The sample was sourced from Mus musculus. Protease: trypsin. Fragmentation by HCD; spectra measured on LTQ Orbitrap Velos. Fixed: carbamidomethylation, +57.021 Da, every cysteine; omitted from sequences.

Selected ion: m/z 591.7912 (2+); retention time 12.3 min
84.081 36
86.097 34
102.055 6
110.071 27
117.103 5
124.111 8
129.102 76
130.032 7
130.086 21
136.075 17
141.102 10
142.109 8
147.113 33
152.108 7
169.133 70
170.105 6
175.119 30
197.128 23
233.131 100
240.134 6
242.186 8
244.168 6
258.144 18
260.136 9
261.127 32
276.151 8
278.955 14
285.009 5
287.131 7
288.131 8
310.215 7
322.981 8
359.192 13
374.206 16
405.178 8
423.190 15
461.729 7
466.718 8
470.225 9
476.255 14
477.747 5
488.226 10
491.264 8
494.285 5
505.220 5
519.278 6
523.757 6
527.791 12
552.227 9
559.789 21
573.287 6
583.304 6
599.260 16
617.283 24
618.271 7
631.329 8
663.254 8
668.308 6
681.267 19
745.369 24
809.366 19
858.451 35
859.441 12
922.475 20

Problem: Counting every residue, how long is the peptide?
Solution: Length: 9 residues.

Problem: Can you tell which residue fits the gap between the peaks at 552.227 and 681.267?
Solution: A residue mass of 129.043, that of glutamate (E), matches the observed gap of 129.040.

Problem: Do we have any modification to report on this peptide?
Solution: Yes, this peptide has oxidation on M1 and oxidation on M7.

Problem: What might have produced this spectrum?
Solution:
* M(ox)ILKEEM(ox)EK [99%]

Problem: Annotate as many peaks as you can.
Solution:
84.081: imm K-17
86.097: imm L/I
102.055: imm E
129.102: y1-18
130.086: y1-17
147.113: y1
197.128: b2-64
233.131: a2
258.144: y2-18
261.127: b2
276.151: y2
359.192: y3-64
374.206: b3
405.178: y3-18
423.190: y3
461.729: y7^2+
552.227: y4
559.789: p-64^2+
663.254: y5-18
681.267: y5
745.369: y6-64
809.366: y6
858.451: y7-64

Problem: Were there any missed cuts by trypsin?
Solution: Yes, 1; the enzyme did not cut after K4.

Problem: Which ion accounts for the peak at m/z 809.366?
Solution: The signal at m/z 809.366 corresponds to y6, namely the last 6 residues (KEEMEK), charge 1+.

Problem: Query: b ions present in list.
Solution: b2 and b3.

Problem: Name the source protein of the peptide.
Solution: Dematin (Dmtn, Q9WV69), residues 251 to 259.